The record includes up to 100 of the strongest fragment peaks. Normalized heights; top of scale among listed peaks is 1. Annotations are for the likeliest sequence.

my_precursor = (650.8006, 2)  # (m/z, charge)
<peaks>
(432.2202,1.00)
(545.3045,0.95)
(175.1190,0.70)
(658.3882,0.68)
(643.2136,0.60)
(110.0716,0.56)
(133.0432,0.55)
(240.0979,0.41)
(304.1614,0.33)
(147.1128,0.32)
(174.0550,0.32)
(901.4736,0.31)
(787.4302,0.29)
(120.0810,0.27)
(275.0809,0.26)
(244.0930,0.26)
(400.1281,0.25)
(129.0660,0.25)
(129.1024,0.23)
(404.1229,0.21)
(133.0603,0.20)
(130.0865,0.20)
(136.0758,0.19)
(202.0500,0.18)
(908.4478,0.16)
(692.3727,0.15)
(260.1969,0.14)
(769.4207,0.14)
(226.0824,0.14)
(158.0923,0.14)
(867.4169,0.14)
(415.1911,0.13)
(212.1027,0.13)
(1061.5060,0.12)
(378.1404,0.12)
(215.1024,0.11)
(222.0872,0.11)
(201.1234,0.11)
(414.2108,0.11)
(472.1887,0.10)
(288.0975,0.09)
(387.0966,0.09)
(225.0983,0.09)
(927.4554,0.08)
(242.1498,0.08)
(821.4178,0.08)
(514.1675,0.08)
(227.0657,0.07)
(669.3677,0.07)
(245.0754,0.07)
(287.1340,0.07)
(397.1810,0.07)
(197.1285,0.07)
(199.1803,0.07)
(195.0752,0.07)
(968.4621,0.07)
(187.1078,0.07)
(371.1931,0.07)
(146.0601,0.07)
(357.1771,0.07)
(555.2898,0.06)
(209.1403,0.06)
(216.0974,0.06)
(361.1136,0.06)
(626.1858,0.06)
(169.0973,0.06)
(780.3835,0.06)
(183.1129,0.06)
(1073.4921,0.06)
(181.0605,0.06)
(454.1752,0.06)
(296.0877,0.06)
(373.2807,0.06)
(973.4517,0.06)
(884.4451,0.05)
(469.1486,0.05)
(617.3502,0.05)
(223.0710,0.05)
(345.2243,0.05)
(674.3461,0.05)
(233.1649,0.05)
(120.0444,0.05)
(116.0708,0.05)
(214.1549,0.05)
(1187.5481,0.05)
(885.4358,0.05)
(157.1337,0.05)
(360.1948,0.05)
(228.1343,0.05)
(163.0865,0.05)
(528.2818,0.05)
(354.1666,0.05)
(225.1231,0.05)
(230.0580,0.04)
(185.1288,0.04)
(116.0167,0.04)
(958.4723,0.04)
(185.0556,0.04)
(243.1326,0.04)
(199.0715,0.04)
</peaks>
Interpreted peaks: y1 at 175.12 | y2 at 304.16 | y3 at 432.22 | y4 at 545.30 | y5 at 658.39 | y6 at 787.43 | y7 at 901.47 | y8 at 1061.51 | b2 at 240.10 | b3 at 400.13 | b4 at 514.17 | b5 at 643.21 | y1-NH3 at 158.09 | y2-NH3 at 287.13 | y3-H2O at 414.21 | y3-NH3 at 415.19 | y4-NH3 at 528.28 | y6-H2O at 769.42 | y7-NH3 at 884.45 | b2-H2O at 222.09 | b2-NH3 at 223.07 | b5-NH3 at 626.19 | a2 at 212.10 | internal IQ-CO at 214.15 | internal NE-CO at 216.10 | internal EL-H2O at 225.12 | internal NE-H2O at 226.08 | internal IQ at 242.15 | internal EL at 243.13 | internal NE at 244.09 | internal C[Carbamidomethyl]N at 275.08 | internal NEL at 357.18 | internal IQE at 371.19 | internal C[Carbamidomethyl]NE at 404.12 | immonium C(cam) at 133.04
Peptide call: [Gln->pyro-Glu]-QQC[Carbamidomethyl]NELIQER (0.99)
PTMs: cyclisation to pyroglutamate on the N-terminus and carbamidomethylation on C3
Matched intensity: 57%
Stretches of unproven order: Q1-Q2

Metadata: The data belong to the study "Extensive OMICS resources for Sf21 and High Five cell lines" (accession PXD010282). Organisms in this study: Spodoptera frugiperda and Trichoplusia ni. Conditions of this sample: strain: Sf21; material: cells; extract: tryptic peptides, high pH reversed-phase prefractionated; method: MaxQuant Andromeda peak list, HCD FTMS. Peptides were produced with trypsin as the protease. Multiply charged fragments may be listed at their singly charged m/z, since the data were charge-deconvoluted.